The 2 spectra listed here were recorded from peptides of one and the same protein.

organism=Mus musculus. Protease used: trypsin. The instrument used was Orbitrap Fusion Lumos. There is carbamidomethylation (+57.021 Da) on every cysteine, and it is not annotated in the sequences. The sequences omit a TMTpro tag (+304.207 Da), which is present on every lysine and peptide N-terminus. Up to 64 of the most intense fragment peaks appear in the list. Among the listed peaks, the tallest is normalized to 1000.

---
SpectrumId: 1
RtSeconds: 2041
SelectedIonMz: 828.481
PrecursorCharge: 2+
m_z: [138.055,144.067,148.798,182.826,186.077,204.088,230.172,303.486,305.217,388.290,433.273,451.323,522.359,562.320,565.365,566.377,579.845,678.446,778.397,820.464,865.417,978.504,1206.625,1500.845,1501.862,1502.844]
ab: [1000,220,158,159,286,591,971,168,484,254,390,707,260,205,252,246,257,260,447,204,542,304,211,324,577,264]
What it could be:
  QETDSLLNK: 99%
Peak identities: 305.217 (whole tag), 433.273 (b1), 451.323 (y1), 562.320 (b2), 565.365 (y2), 678.446 (y3), 778.397 (b4), 865.417 (b5), 978.504 (b6)

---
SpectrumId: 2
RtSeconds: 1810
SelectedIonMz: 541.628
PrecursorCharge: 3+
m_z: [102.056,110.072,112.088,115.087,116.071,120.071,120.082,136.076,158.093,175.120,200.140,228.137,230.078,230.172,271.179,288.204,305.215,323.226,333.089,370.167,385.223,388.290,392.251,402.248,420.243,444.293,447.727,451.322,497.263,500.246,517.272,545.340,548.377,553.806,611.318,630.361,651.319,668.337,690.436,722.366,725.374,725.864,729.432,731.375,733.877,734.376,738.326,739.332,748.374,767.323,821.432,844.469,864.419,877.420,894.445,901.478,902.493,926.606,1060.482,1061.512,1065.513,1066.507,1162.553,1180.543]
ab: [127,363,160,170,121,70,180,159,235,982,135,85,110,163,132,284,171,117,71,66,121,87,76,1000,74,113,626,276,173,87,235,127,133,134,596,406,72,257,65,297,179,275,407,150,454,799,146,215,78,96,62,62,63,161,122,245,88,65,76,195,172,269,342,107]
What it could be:
  RTCGDVLDNLR: 99%
Peak identities: 112.088 (imm. R-NH3), 158.093 (y1-NH3), 175.120 (y1), 200.140 (NL-CO internal), 228.137 (NL internal), 230.078 (DN internal), 271.179 (y2-NH3), 288.204 (y2), 305.215 (whole tag), 333.089 (CGD internal), 385.223 (y3-NH3), 402.248 (y3), 447.727 (b5 2+), 497.263 (b6 2+), 500.246 (y4-NH3), 517.272 (y4), 545.340 (b2-NH3), 553.806 (b7 2+), 611.318 (b8 2+), 630.361 (y5), 668.337 (b9 2+), 729.432 (y6), 877.420 (b5-NH3), 894.445 (b5), 901.478 (y8), 1061.512 (y9), 1162.553 (y10)

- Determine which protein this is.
  Spermine synthase (Sms, P97355).

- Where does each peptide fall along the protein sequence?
  QETDSLLNK (84-92), RTCGDVLDNLR (235-245).

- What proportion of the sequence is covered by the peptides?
  20/366 residues (5%).